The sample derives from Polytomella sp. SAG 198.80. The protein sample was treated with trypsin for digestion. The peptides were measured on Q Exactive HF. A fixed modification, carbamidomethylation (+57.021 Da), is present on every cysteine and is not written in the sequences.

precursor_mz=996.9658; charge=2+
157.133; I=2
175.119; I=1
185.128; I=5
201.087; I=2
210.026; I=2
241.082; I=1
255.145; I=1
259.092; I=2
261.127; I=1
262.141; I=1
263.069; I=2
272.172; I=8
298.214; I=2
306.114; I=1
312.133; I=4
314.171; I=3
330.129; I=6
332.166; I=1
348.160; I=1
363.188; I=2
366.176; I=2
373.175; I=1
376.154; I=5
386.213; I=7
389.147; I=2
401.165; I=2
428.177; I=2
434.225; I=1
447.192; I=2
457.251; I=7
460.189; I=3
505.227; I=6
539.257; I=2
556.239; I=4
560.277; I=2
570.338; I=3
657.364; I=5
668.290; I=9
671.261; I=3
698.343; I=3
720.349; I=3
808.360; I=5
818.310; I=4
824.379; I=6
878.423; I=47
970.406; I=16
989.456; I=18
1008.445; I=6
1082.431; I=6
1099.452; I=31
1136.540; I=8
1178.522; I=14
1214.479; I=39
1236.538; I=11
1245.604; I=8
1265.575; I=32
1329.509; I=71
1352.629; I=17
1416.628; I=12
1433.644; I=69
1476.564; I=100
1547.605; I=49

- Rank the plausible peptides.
  LAIM(ox)DPASGDQPLYNEDK (99%)

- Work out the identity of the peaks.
  m/z 157.133: a2
m/z 185.128: b2
m/z 262.141: y2
m/z 298.214: b3
m/z 332.166: int(AIM(ox))
m/z 373.175: y3-H2O
m/z 376.154: int(IM(ox)D)
m/z 428.177: int(PASGD)
m/z 447.192: int(AIM(ox)D)
m/z 505.227: y4
m/z 556.239: int(PASGDQ)
m/z 560.277: b5
m/z 668.290: y5
m/z 878.423: y7
m/z 989.456: y8-NH3
m/z 1178.522: y10
m/z 1265.575: y11
m/z 1416.628: y13-NH3
m/z 1433.644: y13

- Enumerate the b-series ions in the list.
  b2, b3 and b5.

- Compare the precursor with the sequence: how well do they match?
  By calculation the m/z is 996.9646, which means an error of +1.2 ppm.

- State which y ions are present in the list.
  y2, y4, y5, y7, y10, y11 and y13.